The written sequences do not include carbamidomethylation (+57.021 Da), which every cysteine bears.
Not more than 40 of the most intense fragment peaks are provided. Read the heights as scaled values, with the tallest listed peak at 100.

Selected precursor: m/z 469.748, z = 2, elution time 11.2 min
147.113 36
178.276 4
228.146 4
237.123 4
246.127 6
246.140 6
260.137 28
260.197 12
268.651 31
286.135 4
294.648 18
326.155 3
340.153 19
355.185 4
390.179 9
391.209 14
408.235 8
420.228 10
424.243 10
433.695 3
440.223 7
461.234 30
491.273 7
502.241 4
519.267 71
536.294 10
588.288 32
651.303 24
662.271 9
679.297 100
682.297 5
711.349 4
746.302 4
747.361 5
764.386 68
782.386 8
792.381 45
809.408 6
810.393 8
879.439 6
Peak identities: y1 = 147.113, b2 = 228.146, b4++ = 260.137, y2 = 260.197, b5++ = 340.153, b3 = 391.209, y3 = 420.228, parent-NH3++ = 461.234, a4 = 491.273, b4-NH3 = 502.241, b4 = 519.267, a5 = 651.303, b5-NH3 = 662.271, b5 = 679.297, y5 = 711.349, a6 = 764.386, y6 = 782.386, b6 = 792.381
Proposed peptide: RAYQCIK
Posterior probability: 0.99
Modified residues: only the fixed ones
Chemical formula: C40H67N13O11S
Monoisotopic mass: 937.4804 Da
Intensity explained: 72%
Cleavages seen: 6 of 6
Stretches of unproven order: none

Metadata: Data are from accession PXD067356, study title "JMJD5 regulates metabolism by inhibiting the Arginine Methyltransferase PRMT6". Species listed for the study: Homo sapiens and Mus musculus. Recorded for this sample: genotype: JMJD5 catalytically dead mutant. The digest was prepared with trypsin. Instrument: Orbitrap Fusion Lumos, HCD.